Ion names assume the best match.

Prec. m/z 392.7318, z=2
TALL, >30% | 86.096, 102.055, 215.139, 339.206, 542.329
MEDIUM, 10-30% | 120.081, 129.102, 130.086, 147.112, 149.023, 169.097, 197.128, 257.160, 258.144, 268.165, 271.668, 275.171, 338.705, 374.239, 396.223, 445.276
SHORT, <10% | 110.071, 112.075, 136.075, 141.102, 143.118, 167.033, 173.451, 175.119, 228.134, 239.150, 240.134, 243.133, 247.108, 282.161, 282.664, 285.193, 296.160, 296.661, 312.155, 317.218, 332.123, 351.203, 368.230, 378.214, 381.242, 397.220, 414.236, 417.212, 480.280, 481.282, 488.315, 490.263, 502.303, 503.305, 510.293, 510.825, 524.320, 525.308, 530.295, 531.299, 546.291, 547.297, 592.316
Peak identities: imm(L/I) (86.096) | a1 (102.055) | y1-H2O (129.102) | y1-NH3 (130.086) | y1 (147.112) | a2 (215.139) | b2 (243.133) | y2-H2O (257.160) | y2-NH3 (258.144) | int(IPG) (268.165) | y5^2 (271.668) | y2 (275.171) | int(PGLQ) (396.223) | y4 (445.276) | b5 (510.293) | y5 (542.329)
Best candidate: EIPGLQK (0.85) / something else (0.15)
Monoisotopic mass: 783.4491 Da
Precursor mass error: -0.0 ppm
Matched intensity: 62%
Cleavages seen: 4 of 6
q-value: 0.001
Source protein: Uncharacterized protein (CLOSTASPAR_01032, C0CVM9)
Location: 140-146
Taxon: [Clostridium] asparagiforme
Measured neutral mass: 783.449 Da

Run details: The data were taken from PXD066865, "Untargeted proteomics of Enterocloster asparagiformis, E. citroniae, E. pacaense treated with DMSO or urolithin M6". Study of urolithin metabolism by gut Enterocloster species. Cultures of E. asparagiformis, E. citroniae and E. pacaense were treated with urolithin M6 or DMSO vehicle, and untargeted proteomics was used to find proteins induced by the urolithin, leading to a 10-hydroxy urolithin dehydroxylase operon (uxd). The sample: material: cell lysate; treatment: vehicle (DMSO); time: 4 h. Proteins were proteolysed with trypsin. The measurements were made on Orbitrap Fusion.